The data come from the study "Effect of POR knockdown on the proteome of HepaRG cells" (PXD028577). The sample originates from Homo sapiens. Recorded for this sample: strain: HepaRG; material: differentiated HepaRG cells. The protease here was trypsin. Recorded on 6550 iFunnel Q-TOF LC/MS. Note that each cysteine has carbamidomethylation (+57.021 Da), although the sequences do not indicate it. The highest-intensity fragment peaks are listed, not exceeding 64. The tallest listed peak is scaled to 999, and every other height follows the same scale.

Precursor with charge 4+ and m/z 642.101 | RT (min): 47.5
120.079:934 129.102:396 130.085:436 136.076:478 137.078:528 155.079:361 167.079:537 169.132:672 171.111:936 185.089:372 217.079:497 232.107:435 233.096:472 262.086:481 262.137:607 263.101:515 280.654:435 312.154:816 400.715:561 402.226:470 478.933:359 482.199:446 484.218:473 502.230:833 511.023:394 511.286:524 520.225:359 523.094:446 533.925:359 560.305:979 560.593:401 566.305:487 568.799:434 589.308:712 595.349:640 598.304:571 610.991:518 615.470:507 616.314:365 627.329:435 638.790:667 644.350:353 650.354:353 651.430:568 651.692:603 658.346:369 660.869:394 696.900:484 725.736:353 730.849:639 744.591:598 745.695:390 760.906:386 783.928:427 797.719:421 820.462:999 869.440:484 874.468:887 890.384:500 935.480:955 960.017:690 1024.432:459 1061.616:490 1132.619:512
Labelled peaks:
  262.137 y2
  560.305 y5
  280.654 y5^2
  820.462 y7
  935.480 y8
  566.305 y10^2
  502.230 b4
  129.102 y1-H2O
  130.085 y1-NH3
  402.226 y7-NH3^2
  484.218 b4-H2O
  233.096 a2
  312.154 DPV internal
  120.079 immonium F
Leading candidate: EMIQLPGARPILDPVDFLGLQDK
Conf.: probable, 90%
Mods: none
Chemical formula: C116H189N29O34S
Protein's organism: Homo sapiens
Order not shown by the fragments: E1-Q4, L5-D13, P14-V15, F17-L18, G19-Q21, D22-K23